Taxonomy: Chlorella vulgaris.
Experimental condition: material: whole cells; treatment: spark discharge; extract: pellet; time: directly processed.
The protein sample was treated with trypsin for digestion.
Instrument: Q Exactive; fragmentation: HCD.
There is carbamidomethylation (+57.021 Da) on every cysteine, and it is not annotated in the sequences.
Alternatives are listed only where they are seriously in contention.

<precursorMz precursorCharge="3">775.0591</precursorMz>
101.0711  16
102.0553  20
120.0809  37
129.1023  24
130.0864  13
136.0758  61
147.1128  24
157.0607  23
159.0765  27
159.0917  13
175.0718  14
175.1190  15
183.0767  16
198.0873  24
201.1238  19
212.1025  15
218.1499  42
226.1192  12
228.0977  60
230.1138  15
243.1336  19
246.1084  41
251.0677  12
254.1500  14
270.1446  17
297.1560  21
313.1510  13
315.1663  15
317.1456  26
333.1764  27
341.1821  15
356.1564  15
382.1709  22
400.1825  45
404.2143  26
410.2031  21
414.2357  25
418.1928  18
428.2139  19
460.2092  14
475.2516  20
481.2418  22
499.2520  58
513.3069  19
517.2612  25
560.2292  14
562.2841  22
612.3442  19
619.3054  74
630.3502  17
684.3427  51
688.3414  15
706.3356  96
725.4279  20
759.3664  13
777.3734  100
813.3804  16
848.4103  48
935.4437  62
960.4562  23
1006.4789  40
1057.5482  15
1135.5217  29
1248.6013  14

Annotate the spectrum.
147.1128 = y1, 218.1499 = y2, 333.1764 = y3, 404.2143 = y4, 475.2516 = y5, 562.2841 = y6, 619.3054 = y7, 706.3356 = y8, 777.3734 = y9, 848.4103 = y10, 935.4437 = y11, 1006.4789 = y12, 1135.5217 = y13, 1248.6013 = y14, 175.0718 = b2, 246.1084 = b3, 317.1456 = b4, 418.1928 = b5, 517.2612 = b6, 630.3502 = b7, 129.1023 = y1-H2O, 130.0864 = y1-NH3, 201.1238 = y2-NH3, 315.1663 = y3-H2O, 759.3664 = y9-H2O, 157.0607 = b2-H2O, 228.0977 = b3-H2O, 400.1825 = b5-H2O, 499.2520 = b6-H2O, 1057.5482 = b12-H2O, 159.0765 = SA internal, 212.1025 = SAA-H2O internal, 230.1138 = SAA internal, 243.1336 = LE internal, 102.0553 = immonium E

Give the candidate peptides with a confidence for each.
SSAATVLSSLSALEASAASGSAADAK, probability 0.99

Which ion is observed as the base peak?
m/z 777.3734: y9, the last 9 residues (ASGSAADAK), charge 1+.

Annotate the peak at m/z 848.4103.
m/z: 848.4103 | Ion: y10 | Description: the last 10 residues (AASGSAADAK), charge 1+

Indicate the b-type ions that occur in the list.
b2, b3, b4, b5, b6 and b7.

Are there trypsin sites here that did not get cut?
Zero.